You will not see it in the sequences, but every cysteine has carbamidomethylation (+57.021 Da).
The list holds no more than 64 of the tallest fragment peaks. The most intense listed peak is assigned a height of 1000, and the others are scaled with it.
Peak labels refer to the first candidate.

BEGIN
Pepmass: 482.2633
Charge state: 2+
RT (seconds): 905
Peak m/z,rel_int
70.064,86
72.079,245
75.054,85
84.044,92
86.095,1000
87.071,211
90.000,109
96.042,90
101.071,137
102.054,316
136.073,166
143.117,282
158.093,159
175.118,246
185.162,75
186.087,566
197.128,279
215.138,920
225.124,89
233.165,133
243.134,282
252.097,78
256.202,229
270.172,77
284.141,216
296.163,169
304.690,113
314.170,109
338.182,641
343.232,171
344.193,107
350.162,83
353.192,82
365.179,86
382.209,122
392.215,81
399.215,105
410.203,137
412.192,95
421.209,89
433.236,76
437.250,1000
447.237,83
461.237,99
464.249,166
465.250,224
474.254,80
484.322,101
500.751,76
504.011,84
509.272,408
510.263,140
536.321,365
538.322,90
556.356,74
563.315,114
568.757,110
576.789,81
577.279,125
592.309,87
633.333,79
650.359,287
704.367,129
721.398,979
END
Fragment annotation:
437.25 y3
86.10 imm L/I
721.40 y6
215.14 a2
338.18 y2
186.09 int(AN)
509.27 b5-H2O
536.32 y4
102.05 a1
650.36 y5
243.13 b2
175.12 y1
72.08 imm V
296.16 b3-H2O
136.07 imm Y
158.09 y1-NH3
410.20 b4-H2O
704.37 y6-NH3
314.17 b3
84.04 imm E-H2O
225.12 b2-H2O
633.33 y5-NH3
Proposed peptides:
1. ELANVVYR (99%)
Mods: none; Formula: C43H70N12O13; Monoisotopic mass: 962.5185 Da; Share of listed intensity explained: 63%; Bond coverage: 6 of 7; Observed mass: 962.512 Da; Order not fixed by the main ion series: E1-L2

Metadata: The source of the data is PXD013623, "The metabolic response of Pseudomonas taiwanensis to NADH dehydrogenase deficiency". Source species: Pseudomonas taiwanensis. The study tests whether the three respiratory-chain NADH dehydrogenases of the obligate aerobe Pseudomonas taiwanensis are essential, and how knocking out their genes affects physiology and metabolism. Proteomes of wild type and knockout strains were sampled at early, mid and late exponential growth. Cells sampled at OD600 0.5, 2.5 and after glucose depletion; proteins extracted from biomass and prepared for shotgun proteomics by a published protocol; LC-MS on an Agilent 6550 iFunnel Q-TOF. The protease used was trypsin. Which instrument? 6550 iFunnel Q-TOF LC/MS.